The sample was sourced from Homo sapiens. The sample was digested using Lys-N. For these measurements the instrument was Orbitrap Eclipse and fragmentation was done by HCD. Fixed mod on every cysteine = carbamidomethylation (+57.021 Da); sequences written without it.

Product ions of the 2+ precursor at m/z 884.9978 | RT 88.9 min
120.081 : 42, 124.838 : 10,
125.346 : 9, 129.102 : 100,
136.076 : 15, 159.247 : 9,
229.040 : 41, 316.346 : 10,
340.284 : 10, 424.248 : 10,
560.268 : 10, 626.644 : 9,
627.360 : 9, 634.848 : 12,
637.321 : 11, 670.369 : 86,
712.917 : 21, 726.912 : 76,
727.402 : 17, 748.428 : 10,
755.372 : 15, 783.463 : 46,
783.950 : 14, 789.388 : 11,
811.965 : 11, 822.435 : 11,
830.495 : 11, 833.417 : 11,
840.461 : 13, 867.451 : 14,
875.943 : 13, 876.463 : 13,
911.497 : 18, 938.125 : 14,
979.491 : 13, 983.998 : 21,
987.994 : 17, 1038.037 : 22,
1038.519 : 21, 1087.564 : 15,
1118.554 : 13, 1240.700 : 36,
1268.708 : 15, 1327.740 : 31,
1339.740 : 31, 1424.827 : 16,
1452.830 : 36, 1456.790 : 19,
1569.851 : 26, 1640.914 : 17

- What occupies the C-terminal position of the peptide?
  Alanine, i.e. A.

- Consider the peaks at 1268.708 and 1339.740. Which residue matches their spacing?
  The interval measures 71.032 and matches alanine (A), residue mass 71.037.

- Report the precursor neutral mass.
  1767.981 Da, where the mass equals 2 times (m/z − 1.00728).

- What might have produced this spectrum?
  KALESPERPFLAILGGA
Conf.: 0.99

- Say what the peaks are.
  - imm. F, 120.081
- b4-H2O, 424.248
- b11 2+, 634.848
- b12 2+, 670.369
- b13 2+, 726.912
- b14 2+, 783.463
- b15 2+, 811.965
- b8, 911.497
- y12, 1240.700
- b11, 1268.708
- y13, 1327.740
- b12, 1339.740
- a13, 1424.827
- b13, 1452.830
- y14, 1456.790
- y15, 1569.851
- y16, 1640.914

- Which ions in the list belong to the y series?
  y12, y13, y14, y15 and y16.

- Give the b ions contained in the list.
  b8, b11, b12, b13, b14 and b15.

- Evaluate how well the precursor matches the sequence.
  Error in ppm: -4.1 (calculated m/z 885.0014).

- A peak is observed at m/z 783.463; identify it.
  It is b14 2+ at m/z 783.463: the first 14 residues (KALESPERPFLAIL), charge 2+.